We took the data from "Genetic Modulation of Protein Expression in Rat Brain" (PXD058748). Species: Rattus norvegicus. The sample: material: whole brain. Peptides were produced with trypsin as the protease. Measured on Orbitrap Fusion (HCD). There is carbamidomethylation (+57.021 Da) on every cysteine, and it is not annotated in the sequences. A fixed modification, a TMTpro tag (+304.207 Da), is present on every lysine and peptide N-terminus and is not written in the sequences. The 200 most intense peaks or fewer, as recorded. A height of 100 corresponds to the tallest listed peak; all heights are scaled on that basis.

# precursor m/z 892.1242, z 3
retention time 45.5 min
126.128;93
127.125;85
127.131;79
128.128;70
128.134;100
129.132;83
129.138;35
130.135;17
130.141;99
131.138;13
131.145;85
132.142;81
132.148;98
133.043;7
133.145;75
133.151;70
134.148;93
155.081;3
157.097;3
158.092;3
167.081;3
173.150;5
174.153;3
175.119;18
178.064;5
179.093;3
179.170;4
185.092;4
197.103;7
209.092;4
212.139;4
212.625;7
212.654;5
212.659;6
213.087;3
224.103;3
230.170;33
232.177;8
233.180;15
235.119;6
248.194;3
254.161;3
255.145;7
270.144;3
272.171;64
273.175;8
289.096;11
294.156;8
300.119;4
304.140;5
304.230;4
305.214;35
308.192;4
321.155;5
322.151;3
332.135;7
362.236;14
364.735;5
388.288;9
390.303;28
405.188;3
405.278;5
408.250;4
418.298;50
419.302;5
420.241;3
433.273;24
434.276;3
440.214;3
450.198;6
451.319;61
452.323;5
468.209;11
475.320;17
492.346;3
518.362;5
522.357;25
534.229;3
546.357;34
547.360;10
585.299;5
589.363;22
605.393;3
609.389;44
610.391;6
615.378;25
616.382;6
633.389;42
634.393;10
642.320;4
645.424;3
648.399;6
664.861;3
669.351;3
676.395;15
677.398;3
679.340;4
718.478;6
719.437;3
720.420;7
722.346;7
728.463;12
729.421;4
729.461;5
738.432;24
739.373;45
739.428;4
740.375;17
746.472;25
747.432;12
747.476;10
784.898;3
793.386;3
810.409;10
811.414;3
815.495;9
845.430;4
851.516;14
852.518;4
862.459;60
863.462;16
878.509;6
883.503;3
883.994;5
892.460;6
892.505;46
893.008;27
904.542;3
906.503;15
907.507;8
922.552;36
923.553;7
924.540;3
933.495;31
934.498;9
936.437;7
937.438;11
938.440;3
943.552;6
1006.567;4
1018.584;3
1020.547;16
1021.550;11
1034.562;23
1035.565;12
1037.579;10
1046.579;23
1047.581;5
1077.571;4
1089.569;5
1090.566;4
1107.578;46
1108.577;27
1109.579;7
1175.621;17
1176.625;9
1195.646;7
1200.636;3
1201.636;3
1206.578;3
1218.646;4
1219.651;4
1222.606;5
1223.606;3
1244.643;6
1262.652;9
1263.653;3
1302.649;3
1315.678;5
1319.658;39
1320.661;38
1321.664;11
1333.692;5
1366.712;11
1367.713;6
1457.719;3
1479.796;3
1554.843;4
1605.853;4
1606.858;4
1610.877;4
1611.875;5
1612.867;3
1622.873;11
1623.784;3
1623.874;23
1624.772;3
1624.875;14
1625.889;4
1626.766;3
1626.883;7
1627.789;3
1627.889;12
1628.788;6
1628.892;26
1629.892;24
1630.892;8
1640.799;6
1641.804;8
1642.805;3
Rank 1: GALSLCQPSHPDSPLAPGPSEPR 0.99
Modified residues: only the fixed ones | Elemental formula: C109[13C]7H185N31[15N]2O37S | Error: +0.1 ppm | Explained intensity: 63% | Backbone bonds with an ion: 18 of 22 | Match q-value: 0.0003 | Source protein: Myosin phosphatase Rho interacting protein (Mprip, A0A0G2JUR5) | Species: Rattus norvegicus
Peaks accounted for: reporter ion at 128.134 | reporter ion at 130.141 | reporter ion at 132.148 | reporter ion at 126.128 | reporter ion at 134.148 | reporter ion at 131.145 | reporter ion at 127.125 | reporter ion at 129.132 | reporter ion at 132.142 | reporter ion at 127.131 | reporter ion at 133.145 | reporter ion at 133.151 | reporter ion at 128.128 | y2 at 272.171 | y11 at 1107.578 | y7 at 739.373 | b4 at 633.389 | y13 at 1319.658 | y13 M+1 at 1320.661 | cleaved tag at 305.214 | reporter ion at 129.138 | b3 at 546.357 | y11 M+1 at 1108.577 | b5 at 746.472 | b4-H2O at 615.378 | b2 at 433.273 | b7 at 1034.562 | y1 at 175.119 | y7 M+1 at 740.375 | reporter ion at 130.135 | y10 at 1020.547 | b6 at 906.503 | b1 at 362.236 | reporter ion at 131.138 | b7 M+1 at 1035.565 | b5-H2O at 728.463 | y10 M+1 at 1021.550 | y13 M+2 at 1321.664 | internal PGPSE at 468.209 | b4 M+1 at 634.393 | b5 M+1 at 747.476 | y8 at 810.409 | b3 M+1 at 547.360 | b6 M+1 at 907.507 | y16 M+1 at 1641.804 | y2 M+1 at 273.175 | immonium C(cam) at 133.043 | y7-NH3 at 722.346 | y2-NH3 at 255.145 | y11 M+2 at 1109.579 | a5 at 718.478 | a6 at 878.509 | y16 at 1640.799 | b4-H2O M+1 at 616.382 | a3 at 518.362 | y5 at 585.299 | y11-H2O at 1089.569 | y12 at 1222.606 | b5-H2O M+1 at 729.461 | a2 at 405.278 | internal PSH-H2O at 304.140 | internal PDS at 300.119 | b9 at 1218.646 | y11-H2O M+1 at 1090.566 | a7 at 1006.567 | y6 at 642.320 | b9 M+1 at 1219.651 | y16-NH3 at 1623.784 | y2-H2O at 254.161 | y16 M+2 at 1642.805 | y8 M+1 at 811.414 | y1-NH3 at 158.092 | internal PSHPD at 534.229 | b9-H2O M+1 at 1201.636 | y8-NH3 at 793.386 | y12 M+1 at 1223.606 | a4 at 605.393 | b10-H2O^2+ at 669.351 | b2 M+1 at 434.276 | b9-H2O at 1200.636 | internal PSH at 322.151
Apparently also in the isolation window: LGNSADALESAK/2 at m/z 892.50, with y1 at 451.319 | b2 at 475.320 | y2 at 522.357 | b3 at 589.363 | y3 at 609.389 | b4 at 676.395 | y4 at 738.432 | b5 at 747.432 | y5 at 851.516 | b6 at 862.459 | y6 at 922.552 | b7 at 933.495 | y7 at 1037.579 | b8 at 1046.579 | b9 at 1175.621 | y9 at 1195.646 | b10 at 1262.652 | b11 at 1333.692 | y11 at 1366.712